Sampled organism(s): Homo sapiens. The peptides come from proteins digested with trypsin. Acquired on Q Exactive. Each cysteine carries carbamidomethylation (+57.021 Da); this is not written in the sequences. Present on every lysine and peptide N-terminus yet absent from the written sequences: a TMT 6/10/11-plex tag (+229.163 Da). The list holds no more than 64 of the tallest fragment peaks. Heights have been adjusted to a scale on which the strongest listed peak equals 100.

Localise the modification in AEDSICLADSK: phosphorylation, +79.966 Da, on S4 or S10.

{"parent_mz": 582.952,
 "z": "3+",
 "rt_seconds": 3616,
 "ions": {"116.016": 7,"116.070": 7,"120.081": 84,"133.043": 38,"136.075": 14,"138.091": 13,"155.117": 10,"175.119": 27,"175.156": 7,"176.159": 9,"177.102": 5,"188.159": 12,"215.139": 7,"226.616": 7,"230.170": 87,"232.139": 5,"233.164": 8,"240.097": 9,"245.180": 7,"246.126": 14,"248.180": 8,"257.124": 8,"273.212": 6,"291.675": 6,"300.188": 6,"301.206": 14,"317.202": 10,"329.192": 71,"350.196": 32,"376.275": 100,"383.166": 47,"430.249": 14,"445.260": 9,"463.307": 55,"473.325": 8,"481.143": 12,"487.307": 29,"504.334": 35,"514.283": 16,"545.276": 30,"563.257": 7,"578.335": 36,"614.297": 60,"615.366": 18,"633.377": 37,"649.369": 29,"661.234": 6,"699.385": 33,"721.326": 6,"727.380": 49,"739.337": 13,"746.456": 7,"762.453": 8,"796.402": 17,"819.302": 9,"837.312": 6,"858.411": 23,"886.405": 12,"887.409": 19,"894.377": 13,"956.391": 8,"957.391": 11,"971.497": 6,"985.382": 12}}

Judged by y2 at 463.307, y3 at 578.335 and y4 at 649.369, the fit is to S4 and not to S10. It is on S4, making the peptide AEDS[+79.9663]ICLADSK.

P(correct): 99%
Fragment matches:
  376.28 y1
  463.31 y2
  578.34 y3
  649.37 y4
  762.45 y5
  301.21 b1
  430.25 b2
  545.28 b3
  985.38 b6
  614.30 b4-H3PO4
  727.38 b5-H3PO4
  887.41 b6-H3PO4
  273.21 a1
  957.39 a6
  133.04 C(cam) immonium
  230.17 cleaved tag